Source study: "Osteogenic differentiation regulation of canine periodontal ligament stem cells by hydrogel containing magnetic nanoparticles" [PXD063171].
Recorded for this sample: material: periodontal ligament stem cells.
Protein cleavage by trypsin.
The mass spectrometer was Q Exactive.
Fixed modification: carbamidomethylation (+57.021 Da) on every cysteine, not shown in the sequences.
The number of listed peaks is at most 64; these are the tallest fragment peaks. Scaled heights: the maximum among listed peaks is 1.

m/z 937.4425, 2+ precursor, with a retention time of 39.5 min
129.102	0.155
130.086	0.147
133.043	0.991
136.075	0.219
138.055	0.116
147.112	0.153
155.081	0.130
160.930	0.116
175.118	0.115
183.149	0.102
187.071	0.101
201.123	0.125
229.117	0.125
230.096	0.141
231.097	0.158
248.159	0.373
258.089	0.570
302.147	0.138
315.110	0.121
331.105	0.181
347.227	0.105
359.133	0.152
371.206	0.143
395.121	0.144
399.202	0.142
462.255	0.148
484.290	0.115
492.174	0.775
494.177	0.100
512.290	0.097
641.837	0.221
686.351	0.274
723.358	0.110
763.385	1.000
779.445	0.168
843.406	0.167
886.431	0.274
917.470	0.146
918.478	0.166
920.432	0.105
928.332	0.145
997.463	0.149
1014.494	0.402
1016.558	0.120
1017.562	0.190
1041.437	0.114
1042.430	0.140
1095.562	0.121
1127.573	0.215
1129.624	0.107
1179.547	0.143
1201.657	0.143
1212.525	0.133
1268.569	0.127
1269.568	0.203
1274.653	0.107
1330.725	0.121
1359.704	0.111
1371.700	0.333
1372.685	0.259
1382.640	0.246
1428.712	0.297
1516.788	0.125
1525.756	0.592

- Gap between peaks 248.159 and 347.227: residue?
  With a residue mass of 99.068, valine (V) matches the gap of 99.068.

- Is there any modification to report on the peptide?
  No modification to report.

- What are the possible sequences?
  TSCPGPFLQYNFDVTK
How sure: very high, 99%

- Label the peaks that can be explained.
  129.10: y1-H2O
130.09: y1-NH3
133.04: C(cam) immonium
136.08: Y immonium
147.11: y1
248.16: y2
315.11: internal CPG
331.11: b3-H2O
347.23: y3
399.20: internal PGPF
462.26: y4
512.29: internal PGPFL
686.35: y11²⁺
723.36: y6
763.39: y13²⁺
843.41: y14²⁺
886.43: y7
997.46: y8-NH3
1014.49: y8
1127.57: y9
1274.65: y10
1371.70: y11
1428.71: y12
1525.76: y13

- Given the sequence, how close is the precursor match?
  Using the theoretical m/z of 937.4431, one obtains an error of -0.6 ppm.

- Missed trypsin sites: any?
  Missed cleavages: none.

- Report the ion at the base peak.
  The identity of the m/z 763.385 peak is y13²⁺: the last 13 residues (PGPFLQYNFDVTK), charge 2+.

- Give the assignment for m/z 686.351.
  m/z 686.351 is due to y11²⁺, that is, the last 11 residues (PFLQYNFDVTK), charge 2+.